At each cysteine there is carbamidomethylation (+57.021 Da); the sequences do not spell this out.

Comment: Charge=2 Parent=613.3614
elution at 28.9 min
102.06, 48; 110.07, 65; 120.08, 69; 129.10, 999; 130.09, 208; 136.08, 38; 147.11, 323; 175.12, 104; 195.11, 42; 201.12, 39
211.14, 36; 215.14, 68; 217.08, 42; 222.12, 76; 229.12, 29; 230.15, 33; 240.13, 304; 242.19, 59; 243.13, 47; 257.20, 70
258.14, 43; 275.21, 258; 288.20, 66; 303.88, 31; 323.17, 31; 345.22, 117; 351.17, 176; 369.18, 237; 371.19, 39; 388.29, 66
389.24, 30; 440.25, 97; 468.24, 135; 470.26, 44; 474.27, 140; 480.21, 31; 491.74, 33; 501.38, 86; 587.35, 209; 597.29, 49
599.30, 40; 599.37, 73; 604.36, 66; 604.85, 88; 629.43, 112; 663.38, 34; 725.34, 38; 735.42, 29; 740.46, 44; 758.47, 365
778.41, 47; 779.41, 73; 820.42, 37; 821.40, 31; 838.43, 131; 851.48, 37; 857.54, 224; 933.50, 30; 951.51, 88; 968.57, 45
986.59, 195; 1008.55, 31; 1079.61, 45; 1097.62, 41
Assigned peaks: Imm-E at 102.06, y1-H2O at 129.10, y1-NH3 at 130.09, y1 at 147.11, EV-CO internal at 201.12, b2-H2O at 222.12, EV internal at 229.12, KE-CO internal at 230.15, b2 at 240.13, IK internal at 242.19, y2-H2O at 257.20, KE internal at 258.14, y2 at 275.21, b3-H2O at 351.17, b3 at 369.18, EQL internal at 371.19, y3 at 388.29, a4 at 440.25, b4 at 468.24, VEQL internal at 470.26, y4 at 501.38, b5 at 597.29, p-H2O 2+ at 604.36, p-NH3 2+ at 604.85, y5 at 629.43, b6 at 725.34, y6-H2O at 740.46, y6 at 758.47, b7-H2O at 820.42, b7-NH3 at 821.40, b7 at 838.43, y7 at 857.54, b8-H2O at 933.50, b8 at 951.51, y8-H2O at 968.57, y8 at 986.59, b9 at 1079.61
Best hit: [Gln->pyro-Glu]-QKEVEQLIKK (99%)
Mods: cyclisation to pyroglutamate on the N-terminus
Chemical formula: C55H96N14O17
Calculated mass: 1224.7078 Da
Backbone bonds with an ion: 8 of 9
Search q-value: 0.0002
From protein: Proteasome subunit alpha type-4 (PSMA4, P25789)
Species: Homo sapiens

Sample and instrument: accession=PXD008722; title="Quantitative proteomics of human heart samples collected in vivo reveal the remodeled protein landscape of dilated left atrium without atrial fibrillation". This one is from Homo sapiens. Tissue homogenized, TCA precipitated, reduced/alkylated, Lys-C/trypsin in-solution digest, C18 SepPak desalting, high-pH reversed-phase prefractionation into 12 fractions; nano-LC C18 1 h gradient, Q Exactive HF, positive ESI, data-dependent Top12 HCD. Conditions of this sample: material: right atrium biopsy; clinical group: mitral valve regurgitation; fraction: 11. The peptides result from digestion with trypsin. The method of fragmentation was HCD.